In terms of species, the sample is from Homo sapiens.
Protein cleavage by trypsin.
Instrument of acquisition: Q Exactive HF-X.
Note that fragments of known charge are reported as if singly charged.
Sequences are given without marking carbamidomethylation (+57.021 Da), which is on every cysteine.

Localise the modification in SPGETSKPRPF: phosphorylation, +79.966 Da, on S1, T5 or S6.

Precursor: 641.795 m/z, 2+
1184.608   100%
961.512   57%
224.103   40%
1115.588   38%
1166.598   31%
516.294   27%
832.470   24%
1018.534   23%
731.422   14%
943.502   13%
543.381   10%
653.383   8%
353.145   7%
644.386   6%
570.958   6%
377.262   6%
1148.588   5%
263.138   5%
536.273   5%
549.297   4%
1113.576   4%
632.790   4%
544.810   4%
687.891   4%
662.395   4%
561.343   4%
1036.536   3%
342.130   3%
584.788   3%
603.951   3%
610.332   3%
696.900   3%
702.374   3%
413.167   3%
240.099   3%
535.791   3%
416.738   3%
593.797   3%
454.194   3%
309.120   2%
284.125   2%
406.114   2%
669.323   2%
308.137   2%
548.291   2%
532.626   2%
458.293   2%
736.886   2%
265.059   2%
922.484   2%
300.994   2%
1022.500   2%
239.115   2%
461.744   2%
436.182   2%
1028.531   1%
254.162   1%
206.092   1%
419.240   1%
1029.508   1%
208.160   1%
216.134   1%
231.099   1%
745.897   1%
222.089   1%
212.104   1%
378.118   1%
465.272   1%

Agreement with y7+ at 832.470, y8+ at 961.512 and y10+ at 1115.588 is found for S1 but not for T5. There is a fit between y7+ at 832.470, y8+ at 961.512 and y10+ at 1115.588 and S1, and none between y7+ at 832.470, y8+ at 961.512 and y10+ at 1115.588 and S6. Modification site S1, peptide S[+79.9663]PGETSKPRPF.

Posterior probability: 99%
Annotation: 216.13 internal SK; 224.10 b3-H3PO4+; 231.10 internal ET; 254.16 internal PR; 263.14 y2+; 265.06 b2+; 284.13 internal PGE; 353.15 b4-H3PO4+; 416.74 y7++; 419.24 y3+; 454.19 b5-H3PO4+; 461.74 b9-H3PO4++; 516.29 y4+; 549.30 y10-H2O++; 632.79 precursor-H2O++; 644.39 y5+; 669.32 b7-H3PO4+; 731.42 y6+; 832.47 y7+; 922.48 b9-H3PO4+; 943.50 y8-H2O+; 961.51 y8+; 1018.53 y9+; 1115.59 y10+